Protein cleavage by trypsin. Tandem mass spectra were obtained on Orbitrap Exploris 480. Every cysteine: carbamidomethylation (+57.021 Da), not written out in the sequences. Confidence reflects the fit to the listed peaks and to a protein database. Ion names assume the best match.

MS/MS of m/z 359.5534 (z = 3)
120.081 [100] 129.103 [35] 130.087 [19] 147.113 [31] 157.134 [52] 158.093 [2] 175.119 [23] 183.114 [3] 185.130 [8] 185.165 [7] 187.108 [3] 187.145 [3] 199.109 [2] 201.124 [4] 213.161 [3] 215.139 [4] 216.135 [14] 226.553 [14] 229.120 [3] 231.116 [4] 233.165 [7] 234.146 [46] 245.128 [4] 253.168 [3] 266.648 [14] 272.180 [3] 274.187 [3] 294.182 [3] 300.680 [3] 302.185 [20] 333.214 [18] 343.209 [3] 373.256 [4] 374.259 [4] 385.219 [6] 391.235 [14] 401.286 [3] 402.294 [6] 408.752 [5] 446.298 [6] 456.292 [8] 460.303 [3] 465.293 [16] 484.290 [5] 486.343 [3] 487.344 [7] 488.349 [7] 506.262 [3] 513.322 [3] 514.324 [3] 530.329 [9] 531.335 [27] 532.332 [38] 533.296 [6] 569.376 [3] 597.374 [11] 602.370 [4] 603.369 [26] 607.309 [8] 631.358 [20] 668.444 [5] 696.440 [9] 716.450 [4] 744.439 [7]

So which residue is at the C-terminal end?
Lysine, K.

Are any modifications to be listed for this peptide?
No, none.

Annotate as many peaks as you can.
immonium F at 120.081, y2 at 234.146, y1-18 at 129.103, y1 at 147.113, b5 at 631.358, y1-17 at 130.087, y3 at 333.214, y8^2 at 465.293, y2-18 at 216.135, b4^2 at 266.648, y8-18^2 at 456.292, a2 at 233.165, internal-VL-28 at 185.165, b6 at 744.439, internal-LRD at 385.219, y4 at 446.298, internal-LRDV at 484.290, y7^2 at 408.752, a6 at 716.450, y4-17^2 at 215.139, internal-VL at 213.161, internal-VS at 187.108

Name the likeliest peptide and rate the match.
FLRDVLVSK
Conf.: very strong, 99%

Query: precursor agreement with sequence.
The error is -0.6 ppm relative to the theoretical m/z of 359.5536.

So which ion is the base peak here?
The ion observed at m/z 120.081 is immonium F. It represents the immonium ion of phenylalanine.

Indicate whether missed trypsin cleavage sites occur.
Yes; the enzyme missed 1, after R3.

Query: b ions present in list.
b4, b5 and b6.